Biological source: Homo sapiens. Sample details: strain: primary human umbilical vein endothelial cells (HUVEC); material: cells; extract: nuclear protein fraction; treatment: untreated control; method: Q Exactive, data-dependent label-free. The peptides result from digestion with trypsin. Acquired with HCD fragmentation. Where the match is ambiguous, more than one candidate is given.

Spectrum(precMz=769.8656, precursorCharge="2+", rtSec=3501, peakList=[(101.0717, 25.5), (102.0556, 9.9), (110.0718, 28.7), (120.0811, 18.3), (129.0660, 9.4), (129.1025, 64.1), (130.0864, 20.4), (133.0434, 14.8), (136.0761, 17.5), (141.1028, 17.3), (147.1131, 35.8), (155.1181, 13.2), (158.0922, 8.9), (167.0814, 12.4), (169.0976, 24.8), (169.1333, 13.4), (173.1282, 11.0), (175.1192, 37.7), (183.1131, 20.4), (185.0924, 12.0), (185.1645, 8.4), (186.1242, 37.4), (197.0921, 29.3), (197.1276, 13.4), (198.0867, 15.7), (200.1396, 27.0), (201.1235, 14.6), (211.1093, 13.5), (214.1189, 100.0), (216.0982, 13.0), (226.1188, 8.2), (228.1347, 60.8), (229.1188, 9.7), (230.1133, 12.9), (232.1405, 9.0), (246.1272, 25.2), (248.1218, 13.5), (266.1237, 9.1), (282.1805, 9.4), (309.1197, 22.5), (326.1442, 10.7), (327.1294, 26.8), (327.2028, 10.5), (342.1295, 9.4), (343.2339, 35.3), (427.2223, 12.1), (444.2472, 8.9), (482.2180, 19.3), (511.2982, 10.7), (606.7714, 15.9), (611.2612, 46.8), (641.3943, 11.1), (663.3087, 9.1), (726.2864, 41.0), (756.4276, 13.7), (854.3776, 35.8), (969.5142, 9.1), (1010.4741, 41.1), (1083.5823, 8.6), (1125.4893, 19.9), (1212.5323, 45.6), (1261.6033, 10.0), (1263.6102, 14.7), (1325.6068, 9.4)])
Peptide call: VNISDGVKDEFC[Carbamidomethyl]R, near certain, 99%
Modifications: carbamidomethylation on C12
Chemical formula: C64H103N19O23S
Theoretical neutral mass: 1537.7195 Da
Mass error: -1.8 ppm
Share of listed intensity explained: 41%
Cleavages seen: 9 of 12
Observed mass: 1537.717 Da
Matched peaks:
102.0556  E immonium
120.0811  F immonium
133.0434  C(cam) immonium
158.0922  y1-NH3
175.1192  y1
186.1242  a2
197.0921  b2-NH3
214.1189  b2
327.2028  b3
482.2180  y3
606.7714  y10²⁺
611.2612  y4
663.3087  y11²⁺
726.2864  y5
854.3776  y6
1010.4741  y8
1125.4893  y9
1212.5323  y10
1325.6068  y11